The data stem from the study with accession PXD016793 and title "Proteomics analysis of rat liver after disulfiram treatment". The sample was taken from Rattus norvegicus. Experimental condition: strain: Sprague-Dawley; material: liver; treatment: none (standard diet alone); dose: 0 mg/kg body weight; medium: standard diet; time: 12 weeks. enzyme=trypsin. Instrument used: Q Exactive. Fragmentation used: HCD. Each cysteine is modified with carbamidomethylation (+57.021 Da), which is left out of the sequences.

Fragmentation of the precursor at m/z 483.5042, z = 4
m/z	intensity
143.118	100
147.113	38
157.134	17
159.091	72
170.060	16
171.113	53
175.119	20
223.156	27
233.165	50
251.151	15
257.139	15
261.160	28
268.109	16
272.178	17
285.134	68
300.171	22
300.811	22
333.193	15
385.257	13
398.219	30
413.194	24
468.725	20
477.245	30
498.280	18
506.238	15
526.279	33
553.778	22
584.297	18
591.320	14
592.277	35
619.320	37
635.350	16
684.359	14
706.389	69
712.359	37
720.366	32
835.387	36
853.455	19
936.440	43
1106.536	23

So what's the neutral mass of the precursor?
That works out to 1929.988 Da: (m/z − 1.00728) × 4.

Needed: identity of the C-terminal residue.
Lysine (K)

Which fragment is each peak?
y1 +K: 147.11
y2 +W: 333.19
y4 +GS: 477.25
y5 +D: 592.28
y6 +K: 720.37
y7 +D: 835.39
y8 +T: 936.44
y8++: 468.73
y10 +GL: 1106.54
y10++: 553.78
b4: 413.19
b5 +I: 526.28
b6 +W: 712.36
b9++ +IGL: 498.28
a6: 684.36
int(FHI): 398.22
int(FHIW): 584.30
imm W: 159.09

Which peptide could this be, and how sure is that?
GAFHIWIGLTDKDGSWK
Posterior probability: 90%

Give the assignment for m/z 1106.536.
Peak at m/z 1106.536, assigned y10: the last 10 residues (GLTDKDGSWK), charge 1+.

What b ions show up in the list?
b4, b5, b6 and b9.